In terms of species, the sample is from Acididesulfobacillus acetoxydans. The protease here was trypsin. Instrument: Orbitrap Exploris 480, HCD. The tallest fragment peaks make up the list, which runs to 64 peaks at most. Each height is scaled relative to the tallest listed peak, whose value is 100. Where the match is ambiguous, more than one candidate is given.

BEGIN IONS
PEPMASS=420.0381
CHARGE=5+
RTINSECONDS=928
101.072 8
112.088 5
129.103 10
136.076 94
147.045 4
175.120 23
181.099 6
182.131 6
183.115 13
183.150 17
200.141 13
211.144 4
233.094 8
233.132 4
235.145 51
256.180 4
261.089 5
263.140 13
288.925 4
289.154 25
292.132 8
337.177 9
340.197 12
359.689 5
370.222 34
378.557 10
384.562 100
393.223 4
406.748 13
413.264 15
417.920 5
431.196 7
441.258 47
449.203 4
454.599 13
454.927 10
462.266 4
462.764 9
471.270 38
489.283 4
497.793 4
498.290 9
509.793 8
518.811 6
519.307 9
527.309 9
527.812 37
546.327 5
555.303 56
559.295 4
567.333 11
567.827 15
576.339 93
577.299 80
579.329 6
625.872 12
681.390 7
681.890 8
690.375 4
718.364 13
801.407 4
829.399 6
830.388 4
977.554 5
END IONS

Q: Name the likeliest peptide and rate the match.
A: RVGGANYQVPIEVRPERR (confident)

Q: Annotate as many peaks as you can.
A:
- Q immonium, 101.072
- R-NH3 immonium, 112.088
- Y immonium, 136.076
- y1+, 175.120
- PI-CO internal, 183.150
- PI internal, 211.144
- b2+, 256.180
- YQ internal, 292.132
- b7++, 359.689
- b4+, 370.222
- y9+++, 384.562
- y6++, 406.748
- a5+, 413.264
- b5+, 441.258
- y7-H2O++, 462.266
- y7++, 471.270
- y8-H2O++, 518.811
- a6+, 527.309
- y8++, 527.812
- b6+, 555.303
- y9-H2O++, 567.333
- y9-NH3++, 567.827
- y9++, 576.339
- y10++, 625.872
- y11-NH3++, 681.390
- y11-NH3++ 13C, 681.890
- a7+, 690.375
- b7+, 718.364
- b8-NH3+, 829.399